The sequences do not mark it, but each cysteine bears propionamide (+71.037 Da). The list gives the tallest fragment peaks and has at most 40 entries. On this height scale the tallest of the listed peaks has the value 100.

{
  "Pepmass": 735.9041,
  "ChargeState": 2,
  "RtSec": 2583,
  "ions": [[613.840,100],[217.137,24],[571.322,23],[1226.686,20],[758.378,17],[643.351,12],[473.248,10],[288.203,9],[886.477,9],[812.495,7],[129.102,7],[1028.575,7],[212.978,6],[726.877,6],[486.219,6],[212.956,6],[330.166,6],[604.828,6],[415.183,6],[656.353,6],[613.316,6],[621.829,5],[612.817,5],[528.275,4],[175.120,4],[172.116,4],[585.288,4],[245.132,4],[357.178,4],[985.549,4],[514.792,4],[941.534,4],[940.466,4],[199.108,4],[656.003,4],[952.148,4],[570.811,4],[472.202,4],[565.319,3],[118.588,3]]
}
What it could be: {"MIPTSELKPGELR": "99%"}
Error: +1.7 ppm
Share of listed intensity explained: 62%
Bond coverage: 8 of 12
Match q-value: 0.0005
Peptide ends: one end was not made by the enzyme
Order not fixed by the main ion series: M1-I2, L7-K8, P9-E11
Assignments: 175.120 [y1+], 288.203 [y2+], 571.322 [y5+], 812.495 [y7+], 941.534 [y8+], 1028.575 [y9+], 514.792 [y9++], 565.319 [y10++], 1226.686 [y11+], 613.840 [y11++], 245.132 [b2+], 604.828 [y11-H2O++], 217.137 [a2+], 199.108 [internal PT], 330.166 [internal SEL], 415.183 [internal PTSE]

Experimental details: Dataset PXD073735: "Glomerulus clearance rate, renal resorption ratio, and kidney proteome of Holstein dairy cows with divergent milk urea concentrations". Material from Bos taurus was analysed. The sample was digested using trypsin. The measurements were made on Q Exactive HF.